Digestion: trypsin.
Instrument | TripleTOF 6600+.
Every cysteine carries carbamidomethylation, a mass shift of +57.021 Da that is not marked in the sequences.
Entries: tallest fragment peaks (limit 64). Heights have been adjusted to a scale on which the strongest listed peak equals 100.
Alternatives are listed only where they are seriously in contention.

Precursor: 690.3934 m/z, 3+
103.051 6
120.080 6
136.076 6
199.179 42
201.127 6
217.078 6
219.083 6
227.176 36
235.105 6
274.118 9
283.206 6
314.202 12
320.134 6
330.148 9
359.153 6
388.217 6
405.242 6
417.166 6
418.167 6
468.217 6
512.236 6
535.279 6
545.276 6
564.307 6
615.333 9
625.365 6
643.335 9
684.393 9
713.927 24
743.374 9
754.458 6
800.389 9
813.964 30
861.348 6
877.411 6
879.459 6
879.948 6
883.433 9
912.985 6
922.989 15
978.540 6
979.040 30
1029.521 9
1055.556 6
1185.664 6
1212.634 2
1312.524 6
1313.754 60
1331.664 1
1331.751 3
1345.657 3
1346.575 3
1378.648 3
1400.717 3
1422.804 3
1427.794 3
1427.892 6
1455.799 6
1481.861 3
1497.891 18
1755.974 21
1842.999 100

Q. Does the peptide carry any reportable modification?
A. None to report.

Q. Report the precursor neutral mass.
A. 2068.158 Da, where the mass equals 3 times (m/z − 1.00728).

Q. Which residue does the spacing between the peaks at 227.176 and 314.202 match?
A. The gap amounts to 87.026; the matching residue is serine (S) at residue mass 87.032.

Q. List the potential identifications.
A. LLSEEALPGIRLELFGPSK
Certainty: secure

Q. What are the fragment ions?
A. {"1842.999": "y17", "1313.754": "y12", "199.179": "a2", "227.176": "b2", "813.964": "y15++", "713.927": "y13++", "1755.974": "y16", "1497.891": "y14", "314.202": "b3", "615.333": "a6", "643.335": "b6", "684.393": "prec-H2O+++", "120.080": "immonium F", "388.217": "y4", "535.279": "y5", "912.985": "y17-H2O++", "978.540": "y18++"}

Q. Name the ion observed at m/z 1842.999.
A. The ion y17 gives the peak at m/z 1842.999; it corresponds to the last 17 residues (SEEALPGIRLELFGPSK), charge 1+.

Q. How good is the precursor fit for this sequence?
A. Calculated m/z 690.3929 implies an error of +0.7 ppm.

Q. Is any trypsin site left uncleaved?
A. n = 1; after R11.